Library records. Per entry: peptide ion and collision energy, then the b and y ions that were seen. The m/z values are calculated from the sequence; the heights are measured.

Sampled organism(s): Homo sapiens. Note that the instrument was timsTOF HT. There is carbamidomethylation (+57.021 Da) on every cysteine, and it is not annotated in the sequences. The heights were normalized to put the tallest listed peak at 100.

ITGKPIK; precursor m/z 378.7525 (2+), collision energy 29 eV
215.139 6 b2+
260.197 12 y2+
357.250 100 y3+
400.255 5 b4+
485.345 13 y4+
497.308 28 b5+
542.366 30 y5+
610.392 6 b6+
643.414 78 y6+

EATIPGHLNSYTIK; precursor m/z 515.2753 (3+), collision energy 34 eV
260.197 32 y2+
361.245 41 y3+
488.267 74 y8++
516.777 56 y9++
524.308 18 y4+
565.304 100 y10++
611.340 33 y5+
725.383 57 y6+
838.467 69 y7+
975.526 15 y8+
1032.547 17 y9+
1129.600 21 y10+

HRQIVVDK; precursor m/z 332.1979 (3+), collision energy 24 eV
262.140 79 y2+
268.159 49 b4++
287.184 71 y5++
294.167 21 b2+
317.693 80 b5++
361.208 52 y3+
422.226 100 b3+
460.277 30 y4+
535.310 53 b4+
573.361 68 y5+
634.378 35 b5+
733.447 75 b6+

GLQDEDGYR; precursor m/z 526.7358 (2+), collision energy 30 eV
299.171 14 b3+
338.182 17 y2+
395.204 38 y3+
414.198 23 b4+
510.231 43 y4+
639.273 71 y5+
658.268 9 b6+
754.300 100 y6+
882.359 20 y7+

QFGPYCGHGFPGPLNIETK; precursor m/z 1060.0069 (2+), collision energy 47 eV
248.160 53 y2+
276.134 46 b2+
377.203 32 y3+
717.414 44 y6+
871.488 31 y8+
968.541 100 y9+
1151.473 27 b10+
1172.631 53 y11+

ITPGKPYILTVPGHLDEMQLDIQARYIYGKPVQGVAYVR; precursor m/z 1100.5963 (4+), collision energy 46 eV
274.187 64 y2+
369.213 50 b4+
492.300 98 b9++
494.782 29 y9++
497.308 84 b5+
558.830 68 y10++
592.358 82 b11++
664.378 32 y6+
669.395 34 b13++
792.436 55 y7+
794.466 90 b15++
806.946 79 y14++
870.508 36 b8+
916.501 100 b17++
983.592 54 b9+
988.557 91 y9+
1098.600 67 y19++
1155.142 39 y20++
1183.708 39 b11+
1284.691 57 y22++
1336.737 37 y12+
1531.798 51 y26++

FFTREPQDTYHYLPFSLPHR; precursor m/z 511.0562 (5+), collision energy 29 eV
312.178 38 y2+
409.231 100 y3+
427.238 23 y7++
522.315 32 y4+
609.347 23 y5+
643.296 18 b10++
711.826 44 b11++
793.357 45 b12++
849.899 22 b13++
853.468 19 y7+
898.426 18 b14++
966.552 21 y8+
1122.521 16 b9+